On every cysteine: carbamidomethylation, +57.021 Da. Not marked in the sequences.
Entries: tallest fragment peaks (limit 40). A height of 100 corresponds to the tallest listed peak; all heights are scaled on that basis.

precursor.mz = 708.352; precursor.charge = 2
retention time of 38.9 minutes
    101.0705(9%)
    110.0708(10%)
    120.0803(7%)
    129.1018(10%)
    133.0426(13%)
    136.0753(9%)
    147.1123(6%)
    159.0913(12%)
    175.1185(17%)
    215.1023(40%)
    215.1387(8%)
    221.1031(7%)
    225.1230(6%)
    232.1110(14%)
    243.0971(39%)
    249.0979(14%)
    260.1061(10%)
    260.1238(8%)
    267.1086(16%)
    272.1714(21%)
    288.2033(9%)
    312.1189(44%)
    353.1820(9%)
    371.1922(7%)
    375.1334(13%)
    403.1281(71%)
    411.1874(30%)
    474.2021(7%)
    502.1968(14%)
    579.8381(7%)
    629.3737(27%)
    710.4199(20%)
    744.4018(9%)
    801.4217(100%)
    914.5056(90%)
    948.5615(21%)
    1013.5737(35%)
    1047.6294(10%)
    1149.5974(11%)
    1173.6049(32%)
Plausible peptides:
  (+26.02)-SECVIGDNNIIR (favoured)
Fragment assignments: 175.1185 [y1], 288.2033 [y2], 629.3737 [y5], 744.4018 [y6], 801.4217 [y7], 914.5056 [y8], 1013.5737 [y9], 1173.6049 [y10], 243.0971 [b2], 403.1281 [b3], 502.1968 [b4], 215.1023 [a2], 375.1334 [a3], 474.2021 [a4], 232.1110 [internal-CV-CO], 260.1061 [internal-CV], 133.0426 [imm C(cam)]

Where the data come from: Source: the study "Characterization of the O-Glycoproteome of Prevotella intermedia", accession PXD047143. The sample was prepared from Prevotella intermedia ATCC 25611 = DSM 20706. The sample: strain: ATCC 25611. The proteins underwent trypsin digestion. The mass spectrometer used for acquisition was Orbitrap Fusion Lumos.